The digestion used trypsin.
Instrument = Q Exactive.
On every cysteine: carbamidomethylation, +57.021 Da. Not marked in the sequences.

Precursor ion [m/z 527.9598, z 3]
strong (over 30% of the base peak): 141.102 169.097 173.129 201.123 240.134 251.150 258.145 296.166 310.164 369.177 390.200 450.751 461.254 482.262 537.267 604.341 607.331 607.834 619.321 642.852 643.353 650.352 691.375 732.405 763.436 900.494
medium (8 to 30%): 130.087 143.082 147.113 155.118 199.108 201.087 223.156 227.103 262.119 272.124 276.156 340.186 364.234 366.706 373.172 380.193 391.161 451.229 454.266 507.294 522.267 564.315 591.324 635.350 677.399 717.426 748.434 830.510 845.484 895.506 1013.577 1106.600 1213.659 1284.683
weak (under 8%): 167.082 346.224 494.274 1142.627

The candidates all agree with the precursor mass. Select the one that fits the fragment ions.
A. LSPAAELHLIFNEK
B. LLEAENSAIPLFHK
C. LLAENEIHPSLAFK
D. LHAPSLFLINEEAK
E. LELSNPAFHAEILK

Answer: A (LSPAAELHLIFNEK). Matched b and y ions per candidate: 16 for A, 1 for B, 2 for C, 3 for D and 1 for E.

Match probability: 99%
Identified fragments:
130.087 y1-NH3
141.102 int. PA-CO
143.082 int. AA
147.113 y1
169.097 int. PA
173.129 a2
201.087 int. AE
201.123 b2
223.156 int. LH-CO
240.134 int. PAA
251.150 int. LH
258.145 y2-H2O
262.119 int. FN
272.124 int. AAE
276.156 y2
364.234 int. LHL
369.177 int. PAAE
373.172 y3-NH3
380.193 int. ELH
390.200 y3
391.161 int. FNE
450.751 y7^2
451.229 int. AELH
461.254 y12^3
482.262 int. PAAEL
507.294 y8^2
537.267 y4
607.331 y10^2
607.834 y10^2 13C
619.321 int. PAAELH
642.852 y11^2
643.353 y11^2 13C
650.352 y5
691.375 y12^2
763.436 y6
900.494 y7
1013.577 y8
1142.627 y9
1213.659 y10